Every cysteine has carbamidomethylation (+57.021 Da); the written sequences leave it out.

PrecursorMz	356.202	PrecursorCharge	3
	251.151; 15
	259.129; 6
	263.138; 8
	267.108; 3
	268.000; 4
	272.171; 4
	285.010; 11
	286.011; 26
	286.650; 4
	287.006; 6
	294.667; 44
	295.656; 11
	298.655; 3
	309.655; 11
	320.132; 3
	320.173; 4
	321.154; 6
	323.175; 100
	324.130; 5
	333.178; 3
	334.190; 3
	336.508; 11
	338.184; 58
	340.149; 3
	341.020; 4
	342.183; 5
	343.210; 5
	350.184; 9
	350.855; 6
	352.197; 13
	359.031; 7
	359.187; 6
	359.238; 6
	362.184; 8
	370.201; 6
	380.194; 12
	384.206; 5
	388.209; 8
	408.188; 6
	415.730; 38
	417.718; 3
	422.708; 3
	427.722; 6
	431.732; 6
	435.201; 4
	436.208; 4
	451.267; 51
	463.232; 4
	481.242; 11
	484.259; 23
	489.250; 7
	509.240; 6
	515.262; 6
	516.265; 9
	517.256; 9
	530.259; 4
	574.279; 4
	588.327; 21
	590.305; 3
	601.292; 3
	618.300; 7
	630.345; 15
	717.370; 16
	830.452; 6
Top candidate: VLSHPTVADK (prob. 90%)
PTMs: none | Molecular formula: C47H79N13O15 | Theoretical neutral mass: 1065.5819 Da | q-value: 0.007 | Protein match: Phosphoribosylformylglycinamidine synthase (purL, Q1D9V4) | Protein positions: 642-651 | Taxon: Myxococcus xanthus | Observed mass: 1065.584 Da | Order not fixed by the main ion series: P5-V7, A8-K10
Fragment matches: 333.178: y3, 630.345: y6, 384.206: y7++, 427.722: y8++, 484.259: y9++, 323.175: y9+++, 516.265: y5-NH3
Looks chimeric with: THLEHIYR (3+, m/z 356.86): 338.184: y2, 352.197: b3, 451.267: y3, 481.242: b4, 588.327: y4, 618.300: b5, 717.370: y5, 830.452: y6

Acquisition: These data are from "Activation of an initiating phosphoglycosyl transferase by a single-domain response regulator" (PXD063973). The sample was taken from Myxococcus xanthus DK 1622. Sample conditions: strain: DK1622 background; material: cells. Cleaved with trypsin. Peptides were fragmented with HCD and the spectra were recorded on Orbitrap Exploris 480.